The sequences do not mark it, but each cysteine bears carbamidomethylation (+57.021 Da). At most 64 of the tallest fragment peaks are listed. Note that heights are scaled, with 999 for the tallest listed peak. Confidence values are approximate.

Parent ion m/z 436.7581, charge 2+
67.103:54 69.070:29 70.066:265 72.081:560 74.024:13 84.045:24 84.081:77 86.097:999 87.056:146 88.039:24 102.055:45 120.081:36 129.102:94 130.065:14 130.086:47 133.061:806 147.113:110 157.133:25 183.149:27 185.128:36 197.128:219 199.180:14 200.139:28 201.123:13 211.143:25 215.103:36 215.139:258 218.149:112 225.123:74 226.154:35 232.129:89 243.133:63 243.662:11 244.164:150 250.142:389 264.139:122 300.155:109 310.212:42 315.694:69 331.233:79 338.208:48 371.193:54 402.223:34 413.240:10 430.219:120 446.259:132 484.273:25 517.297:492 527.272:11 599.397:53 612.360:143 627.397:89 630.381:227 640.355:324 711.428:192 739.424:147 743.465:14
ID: EIIADLAK, probability 65% or ELIADLAK, probability 35%
Mass alone cannot separate the I and L versions.
Fragment ions for the leading candidate: y1 (147.113); y2 (218.149); y3 (331.233); y4 (446.259); y5 (517.297); y6 (630.381); y6^2+ (315.694); y7 (743.465); b2 (243.133); y1-18 (129.102); y1-17 (130.086); y2-18 (200.139); y2-17 (201.123); b2-18 (225.123); b3-18 (338.208); a1 (102.055); a2 (215.139); int IAD (300.155); int ADLA (371.193); int IIAD (413.240); imm. E-18 (84.045); imm. K-17 (84.081); imm. L/I (86.097); imm. D (88.039)

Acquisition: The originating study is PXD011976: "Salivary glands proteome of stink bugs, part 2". organism=Nezara viridula. Salivary glands from four mature females dissected, crushed and sonicated in extraction buffer; reduced, alkylated, cleaned up with a 2D Clean-Up Kit, digested in solution with trypsin; LC-MS/MS on Q Exactive Plus, positive ion mode. The proteins were cleaved with trypsin. These spectra were measured on Q Exactive Plus.